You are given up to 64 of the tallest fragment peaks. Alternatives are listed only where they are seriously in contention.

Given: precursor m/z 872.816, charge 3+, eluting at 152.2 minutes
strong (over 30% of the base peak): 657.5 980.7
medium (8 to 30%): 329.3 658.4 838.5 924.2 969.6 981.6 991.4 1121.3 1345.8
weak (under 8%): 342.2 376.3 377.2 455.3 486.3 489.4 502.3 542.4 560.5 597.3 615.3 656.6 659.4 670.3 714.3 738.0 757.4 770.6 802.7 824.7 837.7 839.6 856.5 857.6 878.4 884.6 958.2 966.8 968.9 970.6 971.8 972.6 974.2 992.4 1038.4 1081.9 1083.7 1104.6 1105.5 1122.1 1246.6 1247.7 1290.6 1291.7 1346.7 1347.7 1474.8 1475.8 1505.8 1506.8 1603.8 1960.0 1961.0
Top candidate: (+42.01)-SVLISQSVINYVEEENIPALK(+229.16) (confident)
PTMs: acetylation on the N-terminus and a TMT 6/10/11-plex tag on K21 | Chemical formula: C115[13C]4H195N26[15N]O38 | Theoretical neutral mass: 2615.4261 Da | Explained intensity: 78% | Bond coverage: 17 of 20 | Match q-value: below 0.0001 | Neutral mass: 2615.426 Da
Annotated peaks:
m/z 657.5: y4
m/z 980.7: b17^2
m/z 658.4: y4 isotope
m/z 969.6: b9
m/z 329.3: y4^2
m/z 838.5: b8-H2O
m/z 1345.8: b12
m/z 1121.3: b20^2
m/z 924.2: b16^2
m/z 376.3: y1
m/z 970.6: b9 isotope
m/z 455.3: b4
m/z 1081.9: y17^2
m/z 489.4: y2
m/z 824.7: y12^2
m/z 1346.7: b12 isotope
m/z 974.2: y15^2
m/z 1961.0: b17 isotope
m/z 342.2: b3
m/z 1246.6: b11
m/z 1960.0: b17
m/z 802.7: b14^2
m/z 856.5: b8
m/z 560.5: y3
m/z 1474.8: b13
m/z 670.3: b6
m/z 757.4: b7
m/z 1247.7: b11 isotope
m/z 770.6: y5
m/z 857.6: b8 isotope
m/z 884.6: y6
m/z 1603.8: b14
m/z 377.2: y1 isotope
m/z 1083.7: b10
m/z 1475.8: b13 isotope

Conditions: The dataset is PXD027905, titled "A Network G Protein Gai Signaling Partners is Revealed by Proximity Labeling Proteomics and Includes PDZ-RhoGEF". Origin (species): Homo sapiens. The proteins underwent trypsin digestion. Fragment spectra were generated by CID and measured on Orbitrap Fusion. The fragment scans are low resolution (about ±0.5 m/z).